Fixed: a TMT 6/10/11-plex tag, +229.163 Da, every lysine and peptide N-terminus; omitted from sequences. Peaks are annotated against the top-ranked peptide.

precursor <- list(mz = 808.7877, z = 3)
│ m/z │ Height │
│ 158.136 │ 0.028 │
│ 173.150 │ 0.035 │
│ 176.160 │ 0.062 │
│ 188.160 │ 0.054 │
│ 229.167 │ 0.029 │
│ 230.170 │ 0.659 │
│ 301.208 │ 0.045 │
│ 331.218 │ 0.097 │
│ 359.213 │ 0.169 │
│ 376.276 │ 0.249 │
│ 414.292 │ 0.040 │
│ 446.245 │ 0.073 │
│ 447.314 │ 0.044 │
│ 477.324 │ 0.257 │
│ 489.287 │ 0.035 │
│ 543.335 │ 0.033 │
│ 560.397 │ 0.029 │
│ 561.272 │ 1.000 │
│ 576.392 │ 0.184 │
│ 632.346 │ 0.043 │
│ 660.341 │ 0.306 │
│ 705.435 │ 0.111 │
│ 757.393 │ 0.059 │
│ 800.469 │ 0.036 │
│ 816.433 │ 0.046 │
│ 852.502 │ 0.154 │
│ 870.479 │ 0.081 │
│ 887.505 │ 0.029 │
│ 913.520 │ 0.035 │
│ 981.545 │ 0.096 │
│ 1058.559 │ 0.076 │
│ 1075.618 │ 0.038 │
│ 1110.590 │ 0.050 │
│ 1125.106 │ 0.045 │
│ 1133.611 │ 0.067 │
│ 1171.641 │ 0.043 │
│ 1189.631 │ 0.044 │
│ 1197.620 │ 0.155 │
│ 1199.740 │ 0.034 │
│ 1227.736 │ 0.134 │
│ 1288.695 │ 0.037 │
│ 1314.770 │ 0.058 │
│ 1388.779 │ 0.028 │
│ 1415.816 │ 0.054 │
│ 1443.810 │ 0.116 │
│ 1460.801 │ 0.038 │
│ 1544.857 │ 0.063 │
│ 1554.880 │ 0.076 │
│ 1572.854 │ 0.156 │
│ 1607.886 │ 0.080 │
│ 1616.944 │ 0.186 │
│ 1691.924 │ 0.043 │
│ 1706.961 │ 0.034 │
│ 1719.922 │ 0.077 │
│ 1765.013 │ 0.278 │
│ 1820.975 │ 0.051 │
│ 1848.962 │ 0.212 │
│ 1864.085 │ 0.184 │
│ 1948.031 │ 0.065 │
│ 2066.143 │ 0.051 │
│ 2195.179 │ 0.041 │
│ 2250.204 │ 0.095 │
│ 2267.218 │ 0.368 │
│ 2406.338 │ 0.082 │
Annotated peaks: y1 at 376.276, y2 at 477.324, y3 at 576.392, y4 at 705.435, y5 at 852.502, y6 at 981.545, y7 at 1110.590, y8 at 1197.620, y9 at 1554.880, y11 at 1765.013, y12 at 1864.085, y14 at 2066.143, b1 at 359.213, b2 at 446.245, b3 at 561.272, b4 at 660.341, b5 at 757.393, b6 at 870.479, b7 at 1227.736, b8 at 1314.770, b9 at 1443.810, b10 at 1572.854, b11 at 1719.922, b12 at 1848.962, b13 at 1948.031, a1 at 331.218, a4 at 632.346, a7 at 1199.740, a9 at 1415.816, a10 at 1544.857, a11 at 1691.924, a12 at 1820.975, internal-PLKSEE at 913.520, cleaved tag at 230.170
Potential peptides: {"ESDVPLKSEEFEVTK": 0.99}
Molecular formula: C100[13C]12H181N20[15N]3O35
Bonds covered: 14 of 14
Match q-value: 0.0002
Protein match: Myeloid derived growth factor (MYDGF, A0A8C0Q4R0)

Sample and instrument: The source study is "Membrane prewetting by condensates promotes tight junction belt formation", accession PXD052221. The sample is from Canis lupus familiaris. APEX2 biotin-phenol labelling, SP3 digestion with trypsin, TMT10plex labelling, high-pH fractionation into 6 fractions, nanoLC on Orbitrap Fusion Lumos, data-dependent acquisition. Sample details: strain: MDCK-II. The digest was prepared with trypsin. Measurements were performed with Orbitrap Fusion Lumos as the instrument.